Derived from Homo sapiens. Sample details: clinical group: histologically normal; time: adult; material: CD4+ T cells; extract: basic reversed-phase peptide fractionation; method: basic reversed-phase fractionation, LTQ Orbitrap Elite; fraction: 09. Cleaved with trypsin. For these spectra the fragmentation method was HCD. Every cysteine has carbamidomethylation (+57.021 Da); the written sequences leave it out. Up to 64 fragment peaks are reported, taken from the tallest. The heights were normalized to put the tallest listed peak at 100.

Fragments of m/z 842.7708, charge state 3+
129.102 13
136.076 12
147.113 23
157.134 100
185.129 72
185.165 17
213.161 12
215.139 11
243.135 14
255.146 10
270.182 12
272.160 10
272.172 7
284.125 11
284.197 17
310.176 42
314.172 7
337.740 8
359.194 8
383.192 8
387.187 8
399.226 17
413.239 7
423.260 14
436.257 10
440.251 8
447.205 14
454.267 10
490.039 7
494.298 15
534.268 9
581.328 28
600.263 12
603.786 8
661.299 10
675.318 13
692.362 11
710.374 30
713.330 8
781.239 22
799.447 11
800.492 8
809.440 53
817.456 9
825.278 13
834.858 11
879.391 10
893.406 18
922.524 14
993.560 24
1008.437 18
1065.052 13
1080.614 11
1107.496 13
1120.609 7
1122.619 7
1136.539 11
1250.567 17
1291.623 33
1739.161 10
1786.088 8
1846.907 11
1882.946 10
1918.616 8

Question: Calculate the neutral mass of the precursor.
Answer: The expression (m/z − 1.00728) × 3 evaluates to 2525.291 Da.

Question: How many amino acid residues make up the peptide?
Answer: Its length is 23 residues.

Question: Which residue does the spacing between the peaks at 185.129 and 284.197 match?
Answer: Gap 99.068: valine (V), residue mass 99.068.

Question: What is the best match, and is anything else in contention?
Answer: ALVDPALHSEEELEAIVESALYK, 0.99

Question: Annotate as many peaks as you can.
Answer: 147.113 is y1 | 310.176 is y2 | 423.260 is y3 | 494.298 is y4 | 581.328 is y5 | 710.374 is y6 | 809.440 is y7 | 922.524 is y8 | 993.560 is y9 | 1846.907 is y16 | 185.129 is b2 | 284.197 is b3 | 399.226 is b4 | 817.456 is b8 | 1291.623 is b12 | 129.102 is y1-H2O | 692.362 is y6-H2O | 799.447 is b8-H2O | 157.134 is a2 | 185.165 is int. LV-CO | 213.161 is int. LV | 215.139 is int. EL-CO | 243.135 is int. EL | 272.160 is int. SAL | 284.125 is int. DPA | 314.172 is int. LEA | 383.192 is int. VDPA | 387.187 is int. VESA | 413.239 is int. EAIV | 136.076 is Y immonium

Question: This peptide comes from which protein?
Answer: Ras and Rab interactor 3 (RIN3, Q8TB24), residues 663 to 685.

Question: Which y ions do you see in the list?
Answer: y1, y2, y3, y4, y5, y6, y7, y8, y9 and y16.